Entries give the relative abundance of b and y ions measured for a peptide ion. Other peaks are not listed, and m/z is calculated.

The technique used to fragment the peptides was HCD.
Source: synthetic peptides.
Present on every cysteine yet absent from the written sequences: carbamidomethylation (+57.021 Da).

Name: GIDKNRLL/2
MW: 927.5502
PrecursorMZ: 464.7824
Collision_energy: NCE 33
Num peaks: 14
132.102 3 y1
171.113 18 b2
245.186 1 y2
286.140 3 b3
322.216 13 y5^2
342.693 14 b6^2
379.730 31 y6^2
399.235 7 b7^2
401.287 7 y3
436.272 7 y7^2
515.330 45 y4
643.425 43 y5
684.379 2 b6
758.452 100 y6

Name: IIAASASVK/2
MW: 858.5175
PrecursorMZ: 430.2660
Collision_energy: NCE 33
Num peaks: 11
147.113 17 y1
227.175 15 b2
246.181 10 y2
298.213 2 b3
333.213 16 y3
404.250 7 y4
491.282 13 y5
562.320 19 y6
614.351 1 b7
633.357 100 y7
746.441 18 y8

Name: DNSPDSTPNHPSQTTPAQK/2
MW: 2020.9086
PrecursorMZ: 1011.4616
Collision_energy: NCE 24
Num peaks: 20
230.077 13 b2
317.109 12 b3
443.261 79 y4
544.309 18 y5
653.331 17 y12^2
703.855 11 y13^2
717.269 21 b7
747.371 93 y14^2
853.411 86 y16^2
874.380 12 b17^2
896.927 36 y17^2
938.409 16 b18^2
953.948 100 y18^2
957.500 75 y9
1065.423 55 b10
1094.559 13 y10
1305.655 72 y12
1478.614 11 b14
1493.734 14 y14
1579.662 55 b15

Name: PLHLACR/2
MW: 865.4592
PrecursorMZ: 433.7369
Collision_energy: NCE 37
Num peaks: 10
175.119 35 y1
211.144 3 b2
328.668 75 y5^2
335.150 4 y2
348.203 11 b3
385.211 3 y6^2
406.187 60 y3
519.271 100 y4
656.330 60 y5
769.414 20 y6

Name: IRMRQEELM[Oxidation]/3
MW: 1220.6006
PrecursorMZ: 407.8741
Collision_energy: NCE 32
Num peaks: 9
166.053 23 y1
270.192 2 b2
279.137 1 y2
279.171 4 b4^2
343.200 4 b5^2
407.721 34 b6^2
472.243 100 b7^2
528.785 14 b8^2
557.334 1 b4

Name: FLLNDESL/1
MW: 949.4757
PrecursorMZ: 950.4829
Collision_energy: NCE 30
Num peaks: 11
132.102 3 y1
219.134 7 y2
261.160 100 b2
348.177 4 y3
374.244 19 b3
463.203 5 y4
488.287 7 b4
577.246 7 y5
603.314 16 b5
690.330 6 y6
732.356 7 b6

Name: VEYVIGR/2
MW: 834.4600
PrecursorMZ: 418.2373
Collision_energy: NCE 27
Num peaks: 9
175.119 4 y1
229.118 40 b2
232.140 8 y2
304.182 2 y5^2
345.224 24 y3
392.182 6 b3
444.293 24 y4
607.356 100 y5
736.399 22 y6

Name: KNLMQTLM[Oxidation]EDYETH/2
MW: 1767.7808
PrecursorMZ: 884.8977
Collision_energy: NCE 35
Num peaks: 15
156.077 100 y1
243.145 8 b2
257.124 34 y2
356.229 10 b3
386.167 6 y3
487.270 5 b4
549.230 11 y4
615.328 5 b5
664.257 5 y5
716.376 5 b6
793.300 4 y6
829.460 6 b7
940.335 5 y7
1053.419 3 y8
1220.565 2 b10

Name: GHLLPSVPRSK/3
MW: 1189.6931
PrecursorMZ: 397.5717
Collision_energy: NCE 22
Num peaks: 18
195.088 18 b2
244.153 28 y4^2
259.658 3 b5^2
293.687 2 y5^2
303.174 5 b6^2
308.172 12 b3
352.708 1 b7^2
385.730 37 y7^2
390.246 1 y3
421.256 21 b4
442.272 8 y8^2
487.299 100 y4
498.814 9 y9^2
586.367 4 y5
605.341 31 b6
673.399 4 y6
704.409 3 b7
770.452 5 y7